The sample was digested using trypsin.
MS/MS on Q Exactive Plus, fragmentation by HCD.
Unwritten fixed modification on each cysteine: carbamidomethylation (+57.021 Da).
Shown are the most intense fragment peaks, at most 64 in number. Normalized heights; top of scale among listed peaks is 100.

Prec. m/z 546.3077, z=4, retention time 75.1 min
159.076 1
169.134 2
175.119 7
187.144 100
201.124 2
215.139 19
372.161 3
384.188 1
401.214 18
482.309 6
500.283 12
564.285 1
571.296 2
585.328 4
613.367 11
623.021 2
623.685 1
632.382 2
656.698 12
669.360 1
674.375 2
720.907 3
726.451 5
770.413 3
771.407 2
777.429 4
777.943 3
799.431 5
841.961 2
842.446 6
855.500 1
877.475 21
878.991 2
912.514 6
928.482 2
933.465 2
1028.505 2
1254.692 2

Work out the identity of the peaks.
175.119 = y1 | 401.214 = y3 | 500.283 = y4 | 613.367 = y5 | 726.451 = y6 | 855.500 = y7 | 912.514 = y8 | 585.328 = y10²⁺ | 777.429 = y13²⁺ | 877.475 = y15²⁺ | 623.021 = y16³⁺ | 656.698 = y17³⁺ | 215.139 = b2 | 384.188 = y3-NH3 | 187.144 = a2

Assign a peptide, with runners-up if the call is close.
1. TITIAELRDEKGELLVPER (very high, 99%)

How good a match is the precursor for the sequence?
Theoretical m/z 546.3074; mass error +0.5 ppm.

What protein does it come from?
Type II NADH:quinone oxidoreductase (ndh, P00393), residues 93 to 111.

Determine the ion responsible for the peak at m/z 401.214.
mz=401.214; ion=y3; description=the last 3 residues (PER), charge 1+